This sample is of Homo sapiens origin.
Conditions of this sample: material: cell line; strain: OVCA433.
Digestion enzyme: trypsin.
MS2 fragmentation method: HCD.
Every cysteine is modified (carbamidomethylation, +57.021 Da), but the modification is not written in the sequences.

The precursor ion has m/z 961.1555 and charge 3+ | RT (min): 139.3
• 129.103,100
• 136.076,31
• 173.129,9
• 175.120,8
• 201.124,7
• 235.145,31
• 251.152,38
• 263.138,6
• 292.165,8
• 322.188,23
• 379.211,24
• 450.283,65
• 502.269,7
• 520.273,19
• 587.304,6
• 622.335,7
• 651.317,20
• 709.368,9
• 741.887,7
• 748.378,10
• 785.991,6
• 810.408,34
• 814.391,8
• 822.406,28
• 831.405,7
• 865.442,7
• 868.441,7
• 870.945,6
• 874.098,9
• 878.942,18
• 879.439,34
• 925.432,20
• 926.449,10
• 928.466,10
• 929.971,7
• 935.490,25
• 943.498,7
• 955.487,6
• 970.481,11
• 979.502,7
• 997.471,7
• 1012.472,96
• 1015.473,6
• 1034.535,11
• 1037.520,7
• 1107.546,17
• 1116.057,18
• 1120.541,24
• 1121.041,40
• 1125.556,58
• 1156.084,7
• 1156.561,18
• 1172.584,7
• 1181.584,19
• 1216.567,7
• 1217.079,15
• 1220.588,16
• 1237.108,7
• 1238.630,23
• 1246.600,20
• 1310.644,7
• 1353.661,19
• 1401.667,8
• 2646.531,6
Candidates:
1. VYKEMYKTDLEKDIISDTSGDFRK | 99%
PTMs: none; Elemental formula: C127H201N31O43S; Mass error: +8.0 ppm; Backbone bonds with an ion: 14 of 23; Order taken from the database: V1-Y2, K3-E4, T8-K12, G20-D21, F22-K24
Peak annotations: 129.103 y1-H2O, 136.076 imm Y, 173.129 IS-CO internal, 201.124 IS internal, 235.145 a2, 263.138 b2, 292.165 YK internal, 450.283 y3, 502.269 b4-H2O, 520.273 b4, 622.335 y5, 651.317 b5, 709.368 y6, 810.408 y7, 814.391 b6, 822.406 b13 2+, 878.942 b14 2+, 879.439 b14 2+ 13C, 925.432 y8, 935.490 b15 2+, 955.487 prec-NH3 3+, 970.481 y17 2+, 1012.472 y9, 1034.535 y18 2+, 1107.546 y10-H2O, 1116.057 y19 2+, 1125.556 y10, 1172.584 y20-H2O 2+, 1181.584 y20 2+, 1216.567 b21 2+, 1217.079 b21 2+ 13C, 1237.108 y21-H2O 2+, 1238.630 y11, 1353.661 y12